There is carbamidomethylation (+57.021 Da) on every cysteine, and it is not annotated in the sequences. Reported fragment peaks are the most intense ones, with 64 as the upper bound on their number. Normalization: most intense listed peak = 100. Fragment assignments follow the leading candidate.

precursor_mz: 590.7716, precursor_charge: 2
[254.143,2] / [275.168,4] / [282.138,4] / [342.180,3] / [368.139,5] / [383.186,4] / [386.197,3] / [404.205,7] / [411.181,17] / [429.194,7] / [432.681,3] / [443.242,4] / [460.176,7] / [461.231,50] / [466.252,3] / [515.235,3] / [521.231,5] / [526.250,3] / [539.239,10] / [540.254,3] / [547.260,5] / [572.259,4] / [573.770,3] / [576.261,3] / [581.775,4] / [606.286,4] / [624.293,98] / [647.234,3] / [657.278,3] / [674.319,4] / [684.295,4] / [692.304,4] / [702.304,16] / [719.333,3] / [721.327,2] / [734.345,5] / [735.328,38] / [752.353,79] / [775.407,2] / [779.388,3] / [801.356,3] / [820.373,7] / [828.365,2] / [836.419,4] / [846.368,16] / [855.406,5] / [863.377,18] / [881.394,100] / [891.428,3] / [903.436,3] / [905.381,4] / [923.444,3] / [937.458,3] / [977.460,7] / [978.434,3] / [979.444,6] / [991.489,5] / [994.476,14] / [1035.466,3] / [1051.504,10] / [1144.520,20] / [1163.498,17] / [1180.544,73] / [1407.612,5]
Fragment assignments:
- y3, 275.168
- b3-18, 282.138
- y4-18, 386.197
- y4, 404.205
- b4-18, 411.181
- b4, 429.194
- y8-17(2+), 432.681
- y5, 461.231
- y10(2+), 526.250
- b5-18, 539.239
- prec-18(2+), 581.775
- y6-18, 606.286
- y6, 624.293
- b6-18, 702.304
- y7-18, 734.345
- y7-17, 735.328
- y7, 752.353
- y8-18, 863.377
- y8, 881.394
- y9-17, 977.460
- y9, 994.476
- y10, 1051.504
- prec, 1180.544
Proposed peptide: EGLEQYGEGAK
ID confidence: confident, 99%
Modifications: none
Theoretical neutral mass: 1179.5408 Da
Error: -10.3 ppm
Intensity explained: 75%
Backbone bonds with an ion: 8 of 10
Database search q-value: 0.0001
Precursor neutral mass: 1179.529 Da
Stretches of unproven order: G9-K11

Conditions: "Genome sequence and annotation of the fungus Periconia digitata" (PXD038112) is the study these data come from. The sample originates from Periconia digitata. Recorded for this sample: strain: Y3 (CNCM I-4278); material: mycelium. The proteins underwent trypsin digestion. MS instrument: timsTOF Pro.